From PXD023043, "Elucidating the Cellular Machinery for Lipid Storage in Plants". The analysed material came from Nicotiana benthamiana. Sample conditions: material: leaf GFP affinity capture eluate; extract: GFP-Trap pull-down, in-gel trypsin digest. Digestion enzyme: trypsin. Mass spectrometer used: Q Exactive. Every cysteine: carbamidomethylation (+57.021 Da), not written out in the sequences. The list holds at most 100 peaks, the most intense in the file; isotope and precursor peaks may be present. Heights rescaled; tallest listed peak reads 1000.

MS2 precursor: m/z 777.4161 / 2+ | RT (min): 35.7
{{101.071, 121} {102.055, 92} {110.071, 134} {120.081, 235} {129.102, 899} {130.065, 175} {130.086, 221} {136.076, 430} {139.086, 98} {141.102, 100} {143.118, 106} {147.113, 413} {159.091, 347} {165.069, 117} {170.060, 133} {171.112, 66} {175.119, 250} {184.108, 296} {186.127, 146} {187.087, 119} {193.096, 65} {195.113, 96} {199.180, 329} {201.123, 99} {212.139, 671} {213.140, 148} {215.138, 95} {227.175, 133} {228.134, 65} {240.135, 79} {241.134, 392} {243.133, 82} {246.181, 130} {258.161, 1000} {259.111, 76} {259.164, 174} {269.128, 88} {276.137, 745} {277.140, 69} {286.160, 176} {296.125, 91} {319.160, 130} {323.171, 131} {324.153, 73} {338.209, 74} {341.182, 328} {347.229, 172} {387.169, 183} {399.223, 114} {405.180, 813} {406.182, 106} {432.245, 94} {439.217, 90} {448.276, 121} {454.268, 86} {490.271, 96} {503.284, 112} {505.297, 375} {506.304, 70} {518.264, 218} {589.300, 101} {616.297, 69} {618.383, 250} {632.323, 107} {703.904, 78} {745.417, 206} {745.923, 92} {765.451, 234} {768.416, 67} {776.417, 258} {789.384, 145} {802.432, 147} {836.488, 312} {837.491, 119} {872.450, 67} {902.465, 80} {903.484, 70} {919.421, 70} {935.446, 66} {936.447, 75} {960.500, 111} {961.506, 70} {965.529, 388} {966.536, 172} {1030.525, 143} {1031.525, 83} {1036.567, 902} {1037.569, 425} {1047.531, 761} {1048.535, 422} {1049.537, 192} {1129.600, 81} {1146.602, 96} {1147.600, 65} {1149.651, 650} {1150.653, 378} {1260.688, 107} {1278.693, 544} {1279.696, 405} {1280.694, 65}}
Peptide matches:
* M(+15.99)KEIAEAFLGTTVK (very high)
Matched intensity: 59%
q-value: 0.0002
Measured neutral mass: 1552.818 Da
Marked peaks: 102.055 Imm-E | 120.081 Imm-F | 129.102 y1-18 | 130.086 y1-17 | 143.118 LG-28 internal | 147.113 y1 | 171.112 LG internal | 201.123 TV internal | 212.139 b2-64 | 213.140 b2-64 iso1 | 215.138 EI-28 internal | 243.133 EI internal | 246.181 y2 | 259.111 b2-17 | 276.137 b2 | 277.140 b2 iso1 | 341.182 b3-64 | 347.229 y3 | 387.169 b3-18 | 405.180 b3 | 406.182 b3 iso1 | 448.276 y4 | 454.268 b4-64 | 490.271 a4 | 505.297 y5 | 506.304 y5 iso1 | 518.264 b4 | 589.300 b5 | 618.383 y6 | 703.904 y13(2+) | 745.417 precursor-64(2+) | 745.923 precursor-64(2+) iso1 | 765.451 y7 | 768.416 precursor-18(2+) | 789.384 b7 | 836.488 y8 | 837.491 y8 iso1 | 872.450 b8-64 | 919.421 b8-17 | 936.447 b8 | 965.529 y9 | 966.536 y9 iso1 | 1036.567 y10 | 1037.569 y10 iso1 | 1149.651 y11 | 1150.653 y11 iso1 | 1260.688 y12-18 | 1278.693 y12 | 1279.696 y12 iso1 | 1280.694 y12 iso2